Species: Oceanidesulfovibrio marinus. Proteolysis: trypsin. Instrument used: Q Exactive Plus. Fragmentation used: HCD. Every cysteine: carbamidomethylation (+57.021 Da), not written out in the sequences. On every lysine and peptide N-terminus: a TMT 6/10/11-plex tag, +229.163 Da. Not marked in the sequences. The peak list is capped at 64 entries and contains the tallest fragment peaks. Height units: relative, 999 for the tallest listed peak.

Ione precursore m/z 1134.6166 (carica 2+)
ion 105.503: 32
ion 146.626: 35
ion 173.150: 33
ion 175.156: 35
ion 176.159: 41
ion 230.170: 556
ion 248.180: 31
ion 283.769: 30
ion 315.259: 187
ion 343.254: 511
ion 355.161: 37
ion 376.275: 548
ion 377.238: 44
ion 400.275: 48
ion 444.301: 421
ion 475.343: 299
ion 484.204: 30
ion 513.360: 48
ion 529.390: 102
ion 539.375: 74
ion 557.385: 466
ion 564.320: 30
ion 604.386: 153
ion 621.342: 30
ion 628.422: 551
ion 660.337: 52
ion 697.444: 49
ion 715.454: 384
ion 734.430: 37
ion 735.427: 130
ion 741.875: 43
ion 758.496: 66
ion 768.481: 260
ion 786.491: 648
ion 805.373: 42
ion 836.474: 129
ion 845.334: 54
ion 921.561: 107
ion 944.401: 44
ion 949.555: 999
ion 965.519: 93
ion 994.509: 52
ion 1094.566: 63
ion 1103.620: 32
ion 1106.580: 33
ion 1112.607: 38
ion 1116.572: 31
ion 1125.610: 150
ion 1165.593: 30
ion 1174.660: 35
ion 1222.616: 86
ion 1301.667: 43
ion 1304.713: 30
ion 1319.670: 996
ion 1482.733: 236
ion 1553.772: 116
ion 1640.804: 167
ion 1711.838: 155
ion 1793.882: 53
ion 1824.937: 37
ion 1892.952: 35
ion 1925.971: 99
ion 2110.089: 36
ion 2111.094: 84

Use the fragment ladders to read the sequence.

The neutral mass of the precursor (m/z 1134.6166, 2+) is 2267.219 Da.

Stepping through the y ions from the C-terminus, beginning from water plus a proton (19.018):
y1 376.275: +357.257 = K(+229.16)
y2 475.343: +99.068 = V
y3 604.386: +129.043 = E
y4 735.427: +131.041 = M
y5 836.474: +101.047 = T
y6 965.519: +129.045 = E
y7 1094.566: +129.047 = E
y8 1165.593: +71.027 = A
y9 1222.616: +57.023 = G
y10 1319.670: +97.054 = P
y11 1482.733: +163.063 = Y
y12 1553.772: +71.039 = A
y13 1640.804: +87.032 = S
y14 1711.838: +71.034 = A
y15 1824.937: +113.099 = L/I
y16 1925.971: +101.034 = T
Beyond the last y ion, up to the whole peptide (MH+): 342.25 = L/I with the terminal +229.16

Here is the b series, read from the N-terminus and starting from a proton (1.007):
b1 343.254: +342.247 = L/I with the terminal +229.16
b2 444.301: +101.047 = T
b3 557.385: +113.084 = L/I
b4 628.422: +71.037 = A
b5 715.454: +87.032 = S
b6 786.491: +71.037 = A
b7 949.555: +163.064 = Y
b9 1103.620: +154.065 = a gap (could be G + P, in either order)
b10 1174.660: +71.040 = A
b? 1793.882: +619.222 = an unassigned stretch
b? 1892.952: +99.070 = V
Remaining mass between the last b ion and MH+ - H2O: 357.26 = K(+229.16)

ITIASAYPGAEETMEVK is the matched peptide, and its calculated mass is 2267.212 Da. The mass differences alone cannot distinguish L from I.

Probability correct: 0.99
Fragment assignments:
cleaved tag	230.170
a1	315.259
b1	343.254
int(PGAE)	355.161
y1	376.275
b2	444.301
y2	475.343
int(PGAEE)	484.204
a3	529.390
b3-H2O	539.375
b3	557.385
y3	604.386
b4	628.422
y10++	660.337
b5-H2O	697.444
b5	715.454
y4	735.427
y11++	741.875
a6	758.496
b6-H2O	768.481
b6	786.491
y5	836.474
a7	921.561
b7	949.555
y6	965.519
y7	1094.566
b9	1103.620
parent-H2O++	1125.610
y8	1165.593
b10	1174.660
y9	1222.616
y10-H2O	1301.667
y10	1319.670
y11	1482.733
y12	1553.772
y13	1640.804
y14	1711.838
b15	1793.882
y15	1824.937
b16	1892.952
y16	1925.971